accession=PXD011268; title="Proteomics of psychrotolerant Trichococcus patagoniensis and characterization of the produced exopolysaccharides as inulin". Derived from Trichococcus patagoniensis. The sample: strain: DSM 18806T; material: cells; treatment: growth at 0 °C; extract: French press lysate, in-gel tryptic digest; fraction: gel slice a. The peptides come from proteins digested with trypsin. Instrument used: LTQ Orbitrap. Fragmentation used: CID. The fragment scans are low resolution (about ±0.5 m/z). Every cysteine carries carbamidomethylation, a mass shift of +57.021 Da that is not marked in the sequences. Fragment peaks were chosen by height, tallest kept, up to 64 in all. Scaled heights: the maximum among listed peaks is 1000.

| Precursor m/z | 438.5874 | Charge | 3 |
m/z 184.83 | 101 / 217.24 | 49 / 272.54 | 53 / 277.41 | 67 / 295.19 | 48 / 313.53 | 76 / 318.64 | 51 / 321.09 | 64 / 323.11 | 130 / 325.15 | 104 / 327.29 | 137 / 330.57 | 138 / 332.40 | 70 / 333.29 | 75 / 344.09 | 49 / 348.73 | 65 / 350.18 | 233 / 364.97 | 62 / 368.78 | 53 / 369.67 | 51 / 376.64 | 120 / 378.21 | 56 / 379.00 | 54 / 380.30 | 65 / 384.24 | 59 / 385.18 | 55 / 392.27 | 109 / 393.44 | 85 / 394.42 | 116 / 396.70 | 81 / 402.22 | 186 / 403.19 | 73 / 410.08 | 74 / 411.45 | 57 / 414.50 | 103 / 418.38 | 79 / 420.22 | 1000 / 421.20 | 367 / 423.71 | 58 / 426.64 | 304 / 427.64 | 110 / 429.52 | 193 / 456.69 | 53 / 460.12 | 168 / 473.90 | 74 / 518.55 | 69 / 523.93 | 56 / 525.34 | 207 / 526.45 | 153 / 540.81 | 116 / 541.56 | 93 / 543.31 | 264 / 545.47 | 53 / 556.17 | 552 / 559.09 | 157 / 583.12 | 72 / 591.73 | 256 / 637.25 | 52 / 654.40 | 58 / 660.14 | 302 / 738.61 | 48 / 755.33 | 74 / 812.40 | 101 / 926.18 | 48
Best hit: IANANGLTVAELK 90%
Modifications: none
Molecular formula: C57H100N16O19
Precursor mass error: +4.0 ppm
Backbone bonds with an ion: 4 of 12
Protein: Peptidoglycan hydrolase (C8U37_109147, A0A2T5IKN3)
Protein's organism: Trichococcus patagoniensis
Measured neutral mass: 1312.740 Da
Residues the ladder does not order: I1-A2, N3-L7, A10-K13
Fragment annotation: [(184.83, "b2"), (327.29, "b7²⁺"), (330.57, "y6²⁺"), (460.12, "y4"), (556.17, "y11-H2O²⁺"), (559.09, "y5"), (591.73, "y12-H2O²⁺"), (660.14, "y6")]